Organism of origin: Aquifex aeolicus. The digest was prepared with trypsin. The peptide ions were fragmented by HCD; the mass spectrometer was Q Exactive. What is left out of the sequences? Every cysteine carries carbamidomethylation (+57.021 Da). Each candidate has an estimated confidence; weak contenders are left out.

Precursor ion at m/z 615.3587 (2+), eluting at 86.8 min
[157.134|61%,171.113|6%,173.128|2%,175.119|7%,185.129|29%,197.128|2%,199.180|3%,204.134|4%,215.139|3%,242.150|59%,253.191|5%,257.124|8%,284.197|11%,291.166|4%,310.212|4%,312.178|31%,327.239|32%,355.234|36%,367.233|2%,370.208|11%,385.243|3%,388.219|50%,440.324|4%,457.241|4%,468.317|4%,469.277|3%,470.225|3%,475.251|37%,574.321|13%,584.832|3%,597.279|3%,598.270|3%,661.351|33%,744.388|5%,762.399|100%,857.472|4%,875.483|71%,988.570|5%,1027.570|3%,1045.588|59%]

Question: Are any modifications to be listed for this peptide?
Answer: None to report.

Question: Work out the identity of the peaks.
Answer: [(762.399, "y8"), (875.483, "y9"), (157.134, "a2"), (242.150, "b3"), (1045.588, "y11"), (388.219, "y4"), (475.251, "y5"), (355.234, "b4"), (661.351, "y7"), (327.239, "a4"), (185.129, "b2"), (574.321, "y6"), (370.208, "y4-H2O"), (284.197, "internal-IGL"), (171.113, "internal-IG"), (988.570, "y10"), (744.388, "y8-H2O"), (857.472, "y9-H2O"), (440.324, "a5"), (204.134, "y2"), (291.166, "y3"), (457.241, "y5-H2O"), (468.317, "b5"), (215.139, "internal-IT"), (385.243, "internal-GLIT"), (1027.570, "y11-H2O"), (197.128, "internal-IT-H2O")]

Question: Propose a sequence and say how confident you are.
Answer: {"AIGLITSVSPSGK": "high, 99%"}

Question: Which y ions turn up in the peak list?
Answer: y2, y3, y4, y5, y6, y7, y8, y9, y10 and y11.

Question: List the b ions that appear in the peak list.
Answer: b2, b3, b4 and b5.

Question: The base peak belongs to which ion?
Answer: m/z: 762.399 | Ion: y8 | Description: the last 8 residues (TSVSPSGK), charge 1+